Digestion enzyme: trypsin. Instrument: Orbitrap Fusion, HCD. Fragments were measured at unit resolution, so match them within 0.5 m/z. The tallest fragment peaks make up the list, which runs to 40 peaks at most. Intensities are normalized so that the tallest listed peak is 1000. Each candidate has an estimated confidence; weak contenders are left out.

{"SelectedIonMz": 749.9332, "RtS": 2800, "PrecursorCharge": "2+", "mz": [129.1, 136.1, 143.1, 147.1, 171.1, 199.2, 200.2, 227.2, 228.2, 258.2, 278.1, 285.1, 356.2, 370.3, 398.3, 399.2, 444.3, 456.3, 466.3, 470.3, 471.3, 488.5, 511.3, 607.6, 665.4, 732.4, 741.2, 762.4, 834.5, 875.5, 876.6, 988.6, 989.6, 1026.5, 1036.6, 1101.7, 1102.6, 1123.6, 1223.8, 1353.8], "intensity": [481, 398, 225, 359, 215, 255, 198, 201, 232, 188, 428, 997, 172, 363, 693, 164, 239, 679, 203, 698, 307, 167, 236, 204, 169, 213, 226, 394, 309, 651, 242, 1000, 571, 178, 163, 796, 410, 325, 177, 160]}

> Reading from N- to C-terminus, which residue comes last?
Lysine (K)

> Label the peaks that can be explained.
147.1 y(1); 762.4 y(6); 875.5 y(7); 988.6 y(8); 1101.7 y(9); 171.1 b(2); 285.1 b(3); 398.3 b(4); 511.3 b(5); 1223.8 b(11); 129.1 y(1)-H2O; 258.2 y(2)-H2O; 143.1 a(2); 370.3 a(4); 741.2 precursor-H2O^2+; 399.2 b(4) M+1; 876.6 y(7) M+1; 989.6 y(8) M+1; 1102.6 y(9) M+1

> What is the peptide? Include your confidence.
GLNIILISRNEEK
Posterior probability: 0.99
Other contenders: none close

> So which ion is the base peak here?
The m/z 988.6 peak is y(8), meaning the last 8 residues (LISRNEEK), charge 1+.

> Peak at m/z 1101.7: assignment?
For m/z 1101.7, the assignment is y(9): the last 9 residues (ILISRNEEK), charge 1+.

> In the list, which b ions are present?
b2, b3, b4, b5 and b11.